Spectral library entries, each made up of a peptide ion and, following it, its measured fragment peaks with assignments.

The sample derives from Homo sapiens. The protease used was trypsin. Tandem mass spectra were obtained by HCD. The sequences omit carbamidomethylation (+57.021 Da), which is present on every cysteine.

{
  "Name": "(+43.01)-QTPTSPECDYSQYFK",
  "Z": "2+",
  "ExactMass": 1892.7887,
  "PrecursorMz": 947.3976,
  "mass_to_charge": [1623.673, 1622.715, 1621.682, 1524.627, 1423.581, 1336.549, 1239.498, 1110.454, 1043.358, 950.427, 880.312, 835.399, 811.344, 769.280, 752.255, 746.893, 734.245, 712.297, 672.336, 668.776, 665.222, 637.223, 585.300, 568.277, 523.220, 505.205, 502.158, 457.244, 436.180, 435.198, 418.172, 387.187, 387.133, 379.162, 369.176, 351.164, 307.140, 294.181, 286.139, 283.144, 282.146, 273.119, 271.077, 268.129, 264.133, 256.092, 255.108, 250.119, 242.149, 238.118, 238.081, 227.101, 216.098, 213.087, 212.102, 199.107, 185.092, 181.097, 172.071, 171.113, 171.077, 147.112, 144.076, 136.075],
  "height": [9, 12, 15, 15, 32, 100, 18, 32, 11, 17, 16, 39, 9, 9, 13, 8, 8, 9, 38, 30, 15, 9, 14, 10, 8, 9, 39, 30, 17, 10, 8, 8, 18, 13, 9, 15, 10, 48, 19, 8, 10, 29, 12, 66, 25, 24, 11, 11, 8, 9, 11, 23, 11, 14, 8, 40, 12, 52, 63, 35, 12, 32, 17, 32],
  "assignment": ["", "", "y13", "y12", "y11", "y10", "y9", "y8", "", "y7", "", "y6", "y13(2+)", "", "PECDYS internal", "", "", "y11(2+)", "y5", "y10(2+)", "PECDY internal", "", "y4", "y4-17", "", "", "PECD internal", "y3", "", "", "", "TPTS internal", "PEC internal", "YSQ internal", "", "", "", "y2", "PTS internal", "", "", "b2", "", "PTS-18 internal", "", "b2-17", "b2-18", "", "", "", "", "PE internal", "SQ internal", "", "", "TP internal", "SP internal", "TP-18 internal", "b1", "TP-28 internal", "", "y1", "a1", "Imm-Y"]
}
Estimated confidence: firm, 99%

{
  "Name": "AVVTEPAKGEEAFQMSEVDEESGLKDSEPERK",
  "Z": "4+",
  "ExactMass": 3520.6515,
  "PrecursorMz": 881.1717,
  "mass_to_charge": [1619.716, 1364.630, 1330.665, 1245.652, 1182.599, 1171.034, 1118.196, 1117.854, 1112.558, 1111.557, 1096.998, 1088.493, 1085.496, 1084.838, 1079.158, 1045.490, 1032.976, 1029.449, 1012.492, 1008.143, 1002.466, 981.772, 969.432, 967.455, 959.938, 958.458, 923.936, 914.931, 882.865, 860.411, 859.419, 847.399, 830.406, 809.884, 795.384, 794.396, 752.878, 752.366, 746.376, 745.385, 735.906, 729.374, 725.672, 692.136, 683.339, 665.340, 620.284, 592.307, 582.305, 576.370, 556.291, 529.311, 500.273, 482.262, 401.212, 383.189, 371.226, 353.220, 312.157, 303.215, 300.155, 297.193, 276.134, 270.182],
  "height": [8, 20, 20, 8, 44, 19, 58, 11, 19, 17, 30, 40, 37, 29, 9, 19, 99, 7, 8, 47, 25, 6, 9, 100, 7, 35, 37, 8, 7, 51, 56, 6, 35, 33, 6, 6, 16, 27, 5, 33, 9, 9, 8, 6, 35, 9, 6, 7, 5, 8, 9, 30, 21, 28, 9, 8, 6, 7, 5, 5, 6, 23, 7, 19],
  "assignment": ["", "", "", "y11", "b12", "", "", "y30(3+)", "b11 M+1", "b11", "y19(2+)", "y19-17(2+)", "", "y29(3+)", "", "", "y18(2+)", "", "", "y27(3+)", "", "", "", "y17(2+)", "", "y17-18(2+)", "y16(2+)", "y16-18(2+)", "", "y7", "y15(2+)", "y22(3+)", "", "y14(2+)", "", "", "", "y13(2+)", "", "y6", "", "b14(2+)", "", "", "", "b13(2+)", "", "", "", "", "b11(2+)", "y4", "b5", "b5-18", "", "", "b4", "b4-18", "", "y2", "", "PAK internal", "FQ internal", "b3"]
}
Estimated confidence: firm, 99%